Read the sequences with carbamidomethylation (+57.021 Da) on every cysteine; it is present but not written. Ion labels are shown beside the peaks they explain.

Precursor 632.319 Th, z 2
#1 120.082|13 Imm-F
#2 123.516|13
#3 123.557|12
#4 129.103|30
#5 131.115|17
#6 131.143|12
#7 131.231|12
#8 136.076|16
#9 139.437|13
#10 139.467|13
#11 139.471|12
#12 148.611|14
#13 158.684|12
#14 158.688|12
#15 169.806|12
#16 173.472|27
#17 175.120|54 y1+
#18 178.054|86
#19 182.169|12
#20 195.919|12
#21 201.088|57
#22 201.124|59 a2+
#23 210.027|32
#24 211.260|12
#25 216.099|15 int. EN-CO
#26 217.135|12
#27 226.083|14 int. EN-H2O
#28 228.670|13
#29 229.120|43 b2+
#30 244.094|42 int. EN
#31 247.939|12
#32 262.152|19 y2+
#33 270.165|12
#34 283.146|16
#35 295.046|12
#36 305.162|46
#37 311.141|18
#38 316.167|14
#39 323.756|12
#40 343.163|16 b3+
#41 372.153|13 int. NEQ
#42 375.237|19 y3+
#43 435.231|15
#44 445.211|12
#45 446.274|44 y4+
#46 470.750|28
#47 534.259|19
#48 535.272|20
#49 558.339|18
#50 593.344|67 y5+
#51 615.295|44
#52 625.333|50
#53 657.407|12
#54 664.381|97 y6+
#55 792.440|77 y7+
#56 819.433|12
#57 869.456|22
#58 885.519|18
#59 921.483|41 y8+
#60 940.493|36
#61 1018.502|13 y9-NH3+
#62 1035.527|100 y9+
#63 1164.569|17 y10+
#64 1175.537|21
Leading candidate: VENEQAFALSR 0.99
Modified residues: none
Chemical formula: C54H86N16O19
Monoisotopic mass: 1262.6255 Da
Intensity explained: 45%
Bond coverage: 10 of 10
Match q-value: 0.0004
From protein: cysteine synthase (cysK, Q1Q2R6)
Precursor neutral mass: 1262.623 Da
Stretches of unproven order: none

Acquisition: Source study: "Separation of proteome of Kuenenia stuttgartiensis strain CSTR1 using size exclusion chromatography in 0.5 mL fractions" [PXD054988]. Biological source: Candidatus Kuenenia stuttgartensis. Sample details: run type: fraction series; strain: CSTR1; material: cell extract; extract: size exclusion fraction F18 (0.5 mL); fraction: F18. enzyme=trypsin. Which instrument and fragmentation? Orbitrap Fusion and HCD.